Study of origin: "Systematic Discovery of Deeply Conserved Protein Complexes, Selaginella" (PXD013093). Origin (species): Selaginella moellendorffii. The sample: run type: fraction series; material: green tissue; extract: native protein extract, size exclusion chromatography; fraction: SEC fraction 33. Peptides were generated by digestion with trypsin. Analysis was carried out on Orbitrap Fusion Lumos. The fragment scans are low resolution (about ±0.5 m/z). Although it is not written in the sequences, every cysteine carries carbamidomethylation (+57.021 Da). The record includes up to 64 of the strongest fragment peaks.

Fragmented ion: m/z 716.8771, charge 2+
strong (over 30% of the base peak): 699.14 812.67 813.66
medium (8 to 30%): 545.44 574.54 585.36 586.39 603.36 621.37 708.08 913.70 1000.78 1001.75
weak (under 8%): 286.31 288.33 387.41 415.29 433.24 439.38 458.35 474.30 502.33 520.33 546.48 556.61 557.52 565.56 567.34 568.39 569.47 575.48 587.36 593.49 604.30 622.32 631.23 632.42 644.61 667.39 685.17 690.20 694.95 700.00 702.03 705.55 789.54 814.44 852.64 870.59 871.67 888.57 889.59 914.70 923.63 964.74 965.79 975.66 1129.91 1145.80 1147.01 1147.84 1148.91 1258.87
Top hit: DGIM[Oxidation]STPAVSAVIR
Confidence: 99%
Mods: oxidation on M4
Molecular formula: C60H105N17O21S
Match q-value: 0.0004
Precursor neutral mass: 1431.740 Da
Residues the ladder does not order: D1-G2, P7-A8, I13-R14
Assignments:
| m/z | ion |
|---|---|
| 288.33 | y2 |
| 387.41 | y3 |
| 458.35 | y4 |
| 545.44 | y5 |
| 644.61 | y6 |
| 812.67 | y8 |
| 913.70 | y9 |
| 1000.78 | y10 |
| 1147.84 | y11 |
| 574.54 | y11²⁺ |
| 631.23 | y12²⁺ |
| 433.24 | b4 |
| 621.37 | b6 |
| 888.57 | b9 |
| 565.56 | y11-H2O²⁺ |
| 415.29 | b4-H2O |
| 603.36 | b6-H2O |
| 870.59 | b9-H2O |
| 708.08 | precursor-H2O²⁺ |
| 546.48 | y5+i |
| 604.30 | b6-H2O+i |
| 622.32 | b6+i |
| 813.66 | y8+i |
| 871.67 | b9-H2O+i |
| 889.59 | b9+i |
| 914.70 | y9+i |
| 1001.75 | y10+i |
| 1148.91 | y11+i |